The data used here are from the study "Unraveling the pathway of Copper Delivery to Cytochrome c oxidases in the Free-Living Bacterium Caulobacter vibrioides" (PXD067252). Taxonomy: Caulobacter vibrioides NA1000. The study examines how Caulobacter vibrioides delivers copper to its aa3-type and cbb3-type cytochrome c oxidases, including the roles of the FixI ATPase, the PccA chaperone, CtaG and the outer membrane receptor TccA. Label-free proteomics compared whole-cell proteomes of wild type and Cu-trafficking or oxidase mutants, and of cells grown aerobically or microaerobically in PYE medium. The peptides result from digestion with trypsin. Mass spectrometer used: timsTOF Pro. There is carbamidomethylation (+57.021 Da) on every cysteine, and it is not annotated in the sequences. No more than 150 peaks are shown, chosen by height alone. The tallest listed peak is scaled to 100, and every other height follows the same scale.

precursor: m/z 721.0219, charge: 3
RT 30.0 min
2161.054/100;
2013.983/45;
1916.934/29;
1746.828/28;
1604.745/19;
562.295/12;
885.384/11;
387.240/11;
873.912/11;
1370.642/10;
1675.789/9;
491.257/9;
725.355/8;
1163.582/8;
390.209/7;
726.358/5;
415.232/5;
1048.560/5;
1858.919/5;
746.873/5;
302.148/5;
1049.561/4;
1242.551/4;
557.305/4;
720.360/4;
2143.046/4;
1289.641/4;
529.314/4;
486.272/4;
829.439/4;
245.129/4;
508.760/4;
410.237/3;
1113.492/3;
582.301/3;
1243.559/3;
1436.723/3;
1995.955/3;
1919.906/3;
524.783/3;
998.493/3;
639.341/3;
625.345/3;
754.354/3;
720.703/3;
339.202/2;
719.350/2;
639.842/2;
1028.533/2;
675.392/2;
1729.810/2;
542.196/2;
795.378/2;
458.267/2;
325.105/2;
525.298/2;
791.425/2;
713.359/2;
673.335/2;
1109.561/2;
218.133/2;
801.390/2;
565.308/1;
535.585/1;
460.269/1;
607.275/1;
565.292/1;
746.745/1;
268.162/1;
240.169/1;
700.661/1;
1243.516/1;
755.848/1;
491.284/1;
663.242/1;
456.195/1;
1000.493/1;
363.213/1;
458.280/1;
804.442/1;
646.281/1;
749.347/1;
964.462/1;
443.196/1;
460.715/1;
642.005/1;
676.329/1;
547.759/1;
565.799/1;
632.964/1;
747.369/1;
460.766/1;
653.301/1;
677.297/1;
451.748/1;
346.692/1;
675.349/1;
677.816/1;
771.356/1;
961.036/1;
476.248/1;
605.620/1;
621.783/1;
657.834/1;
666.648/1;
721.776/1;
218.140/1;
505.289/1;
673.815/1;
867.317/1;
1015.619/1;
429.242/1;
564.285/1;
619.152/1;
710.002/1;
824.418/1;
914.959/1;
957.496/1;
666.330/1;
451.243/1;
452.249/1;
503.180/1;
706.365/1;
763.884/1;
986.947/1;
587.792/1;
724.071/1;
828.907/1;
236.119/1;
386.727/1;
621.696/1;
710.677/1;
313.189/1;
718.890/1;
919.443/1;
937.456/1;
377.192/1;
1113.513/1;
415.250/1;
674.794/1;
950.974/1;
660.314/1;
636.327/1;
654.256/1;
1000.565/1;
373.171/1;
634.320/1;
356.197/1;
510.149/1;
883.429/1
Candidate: FPGIAAPHKEDICYATTNR - 0.99
Modifications: only the fixed ones; Error: +0.8 ppm; Share of listed intensity explained: 73%; Backbone bonds with an ion: 16 of 18; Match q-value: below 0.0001; Protein: 4-hydroxy-3-methylbut-2-enyl diphosphate reductase (ispH, Q9A345); Taxon: Caulobacter vibrioides; Precursor neutral mass: 2160.044 Da; Order taken from the database: T17-R19
Peak assignments: 390.21 y3, 491.26 y4, 562.30 y5, 725.36 y6, 885.38 y7, 443.20 y7++, 1113.49 y9, 1242.55 y10, 621.78 y10++, 1370.64 y11, 754.35 y12++, 1604.75 y13, 1675.79 y14, 1746.83 y15, 873.91 y15++, 1916.93 y17, 2013.98 y18, 245.13 b2, 302.15 b3, 415.23 b4, 486.27 b5, 557.31 b6, 791.43 b8, 460.27 b9++, 1048.56 b10, 524.78 b10++, 1163.58 b11, 582.30 b11++, 1436.72 b13, 677.30 y11-NH3++, 1729.81 y15-NH3, 1995.96 y18-H2O, 998.49 y18-H2O++, 451.75 b9-NH3++, 387.24 a4, 458.28 a5, 529.31 a6, 2161.05 p, 313.19 internal GIAA, 339.20 internal PGIA, 363.21 internal PHK, 373.17 internal KED, 377.19 internal AAPH, 452.25 b9-NH3++ 13C, 726.36 y6 13C, 1049.56 b10 13C, 1243.56 y10 13C